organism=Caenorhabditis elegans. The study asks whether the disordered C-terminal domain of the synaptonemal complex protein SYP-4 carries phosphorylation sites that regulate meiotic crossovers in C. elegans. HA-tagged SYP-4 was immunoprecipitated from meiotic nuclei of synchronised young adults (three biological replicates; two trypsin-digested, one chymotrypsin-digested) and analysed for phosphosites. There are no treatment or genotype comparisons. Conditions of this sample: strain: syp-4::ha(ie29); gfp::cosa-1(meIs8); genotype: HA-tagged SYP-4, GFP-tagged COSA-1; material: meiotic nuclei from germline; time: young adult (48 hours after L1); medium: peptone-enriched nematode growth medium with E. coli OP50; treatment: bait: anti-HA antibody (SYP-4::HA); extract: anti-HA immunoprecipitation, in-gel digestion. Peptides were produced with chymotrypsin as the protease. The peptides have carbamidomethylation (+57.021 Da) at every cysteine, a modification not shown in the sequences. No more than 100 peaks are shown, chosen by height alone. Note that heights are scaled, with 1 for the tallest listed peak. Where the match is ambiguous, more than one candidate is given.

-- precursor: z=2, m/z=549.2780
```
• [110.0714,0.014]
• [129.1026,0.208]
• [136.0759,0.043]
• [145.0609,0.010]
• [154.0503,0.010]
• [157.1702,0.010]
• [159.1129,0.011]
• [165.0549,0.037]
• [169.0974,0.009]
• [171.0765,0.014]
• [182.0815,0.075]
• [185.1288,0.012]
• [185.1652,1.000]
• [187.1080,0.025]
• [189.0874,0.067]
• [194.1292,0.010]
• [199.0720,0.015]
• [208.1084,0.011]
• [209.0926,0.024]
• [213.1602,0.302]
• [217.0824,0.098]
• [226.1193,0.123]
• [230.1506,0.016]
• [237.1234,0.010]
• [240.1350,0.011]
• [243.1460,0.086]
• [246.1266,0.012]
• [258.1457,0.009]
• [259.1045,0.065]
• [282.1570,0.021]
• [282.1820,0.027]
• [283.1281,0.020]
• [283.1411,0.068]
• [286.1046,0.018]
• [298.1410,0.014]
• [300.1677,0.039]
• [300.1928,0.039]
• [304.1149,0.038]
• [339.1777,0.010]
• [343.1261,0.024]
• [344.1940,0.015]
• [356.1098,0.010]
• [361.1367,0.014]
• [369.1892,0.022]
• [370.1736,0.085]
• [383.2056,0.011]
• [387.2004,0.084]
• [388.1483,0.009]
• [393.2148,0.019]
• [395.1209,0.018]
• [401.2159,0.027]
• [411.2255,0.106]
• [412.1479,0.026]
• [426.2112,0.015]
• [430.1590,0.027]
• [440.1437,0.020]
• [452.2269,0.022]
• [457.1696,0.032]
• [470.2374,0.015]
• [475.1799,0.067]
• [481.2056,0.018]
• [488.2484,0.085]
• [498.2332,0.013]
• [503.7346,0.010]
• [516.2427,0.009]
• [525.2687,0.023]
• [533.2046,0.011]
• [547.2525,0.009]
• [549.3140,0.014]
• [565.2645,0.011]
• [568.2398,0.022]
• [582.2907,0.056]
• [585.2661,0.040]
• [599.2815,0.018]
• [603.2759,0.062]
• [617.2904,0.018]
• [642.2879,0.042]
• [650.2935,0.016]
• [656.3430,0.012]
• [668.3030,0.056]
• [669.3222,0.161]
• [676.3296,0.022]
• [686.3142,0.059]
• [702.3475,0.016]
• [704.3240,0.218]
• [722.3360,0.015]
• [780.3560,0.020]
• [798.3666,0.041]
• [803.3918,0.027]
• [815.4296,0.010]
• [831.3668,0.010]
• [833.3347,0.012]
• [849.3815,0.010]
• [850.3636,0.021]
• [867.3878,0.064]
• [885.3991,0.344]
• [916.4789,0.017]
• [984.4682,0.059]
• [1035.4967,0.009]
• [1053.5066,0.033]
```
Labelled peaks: 182.0815 -> y1 +Y, 283.1281 -> y2 +T, 411.2255 -> y3 +K, 525.2687 -> y4 +N, 582.2907 -> y5 +G, 669.3222 -> y6 +S, 798.3666 -> y7 +E, 885.3991 -> y8 +S, 984.4682 -> y9 +V, 213.1602 -> b2 +IV, 300.1928 -> b3 +S, 815.4296 -> b8, 916.4789 -> b9 +T, 393.2148 -> y3-18, 565.2645 -> y5-17, 780.3560 -> y7-18, 867.3878 -> y8-18, 282.1820 -> b3-18, 185.1652 -> a2, 145.0609 -> internal SG, 159.1129 -> internal VS-28, 169.0974 -> internal VS-18, 187.1080 -> internal VS, 189.0874 -> internal SE-28, 199.0720 -> internal SE-18, 217.0824 -> internal SE, 230.1506 -> internal KT, 243.1460 -> internal NK, 259.1045 -> internal SGN, 286.1046 -> internal SES-18, 300.1677 -> internal GNK, 304.1149 -> internal SES, 344.1940 -> internal NKT, 361.1367 -> internal SESG, 387.2004 -> internal SGNK, 388.1483 -> internal ESGN, 401.2159 -> internal GNKT, 136.0759 -> imm Y
Potential peptides:
- IVSESGNKTY (99%)
Modifications: none | Mass error: +1.3 ppm | Matched intensity: 61% | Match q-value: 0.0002 | Measured neutral mass: 1096.541 Da | Peptide ends: one end was not made by the enzyme